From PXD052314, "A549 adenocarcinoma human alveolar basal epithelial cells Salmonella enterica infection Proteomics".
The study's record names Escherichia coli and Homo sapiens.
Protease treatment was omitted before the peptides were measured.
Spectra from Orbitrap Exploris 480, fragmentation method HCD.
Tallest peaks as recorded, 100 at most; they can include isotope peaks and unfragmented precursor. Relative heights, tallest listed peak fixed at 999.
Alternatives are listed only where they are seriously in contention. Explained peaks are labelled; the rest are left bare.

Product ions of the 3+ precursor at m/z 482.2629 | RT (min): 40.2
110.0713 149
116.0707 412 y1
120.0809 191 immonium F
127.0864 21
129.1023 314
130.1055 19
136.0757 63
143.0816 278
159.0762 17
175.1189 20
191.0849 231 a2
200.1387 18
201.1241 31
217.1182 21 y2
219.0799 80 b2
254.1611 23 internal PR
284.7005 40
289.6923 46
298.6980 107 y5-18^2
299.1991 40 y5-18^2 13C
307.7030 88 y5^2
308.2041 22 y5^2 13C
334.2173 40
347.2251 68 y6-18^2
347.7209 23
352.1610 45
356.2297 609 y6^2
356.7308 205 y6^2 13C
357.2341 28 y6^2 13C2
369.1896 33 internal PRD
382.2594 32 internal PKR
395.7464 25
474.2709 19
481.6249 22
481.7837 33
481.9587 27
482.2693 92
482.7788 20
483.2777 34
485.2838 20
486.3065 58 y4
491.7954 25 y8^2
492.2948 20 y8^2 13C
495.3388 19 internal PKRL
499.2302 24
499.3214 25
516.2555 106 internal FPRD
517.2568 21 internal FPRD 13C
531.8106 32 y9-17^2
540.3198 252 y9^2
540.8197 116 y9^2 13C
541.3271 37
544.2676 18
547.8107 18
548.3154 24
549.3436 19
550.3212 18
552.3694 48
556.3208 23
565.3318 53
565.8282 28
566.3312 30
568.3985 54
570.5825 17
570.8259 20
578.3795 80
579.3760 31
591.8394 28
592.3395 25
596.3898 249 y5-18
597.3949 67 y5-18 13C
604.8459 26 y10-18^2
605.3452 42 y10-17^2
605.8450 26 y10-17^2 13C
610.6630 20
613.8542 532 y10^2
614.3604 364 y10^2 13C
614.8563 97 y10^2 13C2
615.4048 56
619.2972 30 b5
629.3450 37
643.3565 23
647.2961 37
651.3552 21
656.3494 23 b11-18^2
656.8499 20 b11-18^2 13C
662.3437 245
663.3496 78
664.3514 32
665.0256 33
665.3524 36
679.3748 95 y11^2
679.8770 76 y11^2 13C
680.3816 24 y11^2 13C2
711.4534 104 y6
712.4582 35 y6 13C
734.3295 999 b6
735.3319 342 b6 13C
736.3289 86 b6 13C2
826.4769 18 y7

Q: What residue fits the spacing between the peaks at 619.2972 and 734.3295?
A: Here the gap is 115.0323, a match for aspartate (D) with its residue mass of 115.0269.

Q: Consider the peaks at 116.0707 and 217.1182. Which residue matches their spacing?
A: The distance between the peaks is 101.0475, which fits the residue mass of threonine (T), 101.0477.

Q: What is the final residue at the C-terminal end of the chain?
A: Proline, i.e. P.

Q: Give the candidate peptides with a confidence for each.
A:
  SMFPRDPKRLTP (0.99)

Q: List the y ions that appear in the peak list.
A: y1, y2, y4, y5, y6, y7, y8, y9, y10 and y11.